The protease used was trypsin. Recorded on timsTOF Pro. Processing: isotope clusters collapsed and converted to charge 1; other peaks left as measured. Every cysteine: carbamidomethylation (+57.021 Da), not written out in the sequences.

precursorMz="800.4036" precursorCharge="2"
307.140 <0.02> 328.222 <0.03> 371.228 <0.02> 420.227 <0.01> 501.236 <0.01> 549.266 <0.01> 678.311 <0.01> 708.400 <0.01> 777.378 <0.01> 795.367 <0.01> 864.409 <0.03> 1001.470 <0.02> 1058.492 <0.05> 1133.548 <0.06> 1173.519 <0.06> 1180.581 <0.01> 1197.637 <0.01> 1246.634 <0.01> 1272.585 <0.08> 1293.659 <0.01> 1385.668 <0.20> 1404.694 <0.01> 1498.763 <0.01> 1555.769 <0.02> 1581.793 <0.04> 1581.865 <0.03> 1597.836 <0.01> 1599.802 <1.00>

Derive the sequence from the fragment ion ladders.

The precursor appears at m/z 800.4036 with charge 2+; its neutral mass is 1598.793 Da.

Reading from the C-terminal end, the y series starts at water plus a proton (19.018):
y2 307.140: +288.122 = possibly C(+57.02) + K
y3 420.227: +113.087 = L/I
y4 549.266: +129.039 = E
y5 678.311: +129.045 = E
y6 777.378: +99.067 = V
y7 864.409: +87.031 = S
y8 1001.470: +137.061 = H
y9 1058.492: +57.022 = G
y10 1173.519: +115.027 = D
y11 1272.585: +99.066 = V
y12 1385.668: +113.083 = L/I
y13 1498.763: +113.095 = L/I
Step from the final y ion to the whole peptide (MH+): 101.04 = T

b-ion series, N-terminus onward, starting at 1.007 (a proton):
b ion 328.222: +327.215 = a stretch of undetermined residues
b ion 1180.581: +852.359 = a stretch of undetermined residues
b ion 1293.659: +113.078 = L/I
Last b ion to whole peptide (MH+, less water): 288.13 = possibly C(+57.02) + K

Combined: TLLVDGHSVEEL[288.122 Da]. These steps give only the mass of each gap. Mass does not tell L from I, so L stands for either.

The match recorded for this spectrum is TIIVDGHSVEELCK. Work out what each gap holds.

288.122 Da is C[+57.0215]K, whose residues add up to 288.126.
The peptide's calculated mass is 1598.797 Da.

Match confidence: 99%
Peak labels: 307.140 y2, 328.222 b3, 420.227 y3, 501.236 y8^2, 549.266 y4, 678.311 y5, 777.378 y6, 864.409 y7, 1001.470 y8, 1058.492 y9, 1173.519 y10, 1180.581 b11, 1272.585 y11, 1293.659 b12, 1385.668 y12, 1498.763 y13, 1599.802 prec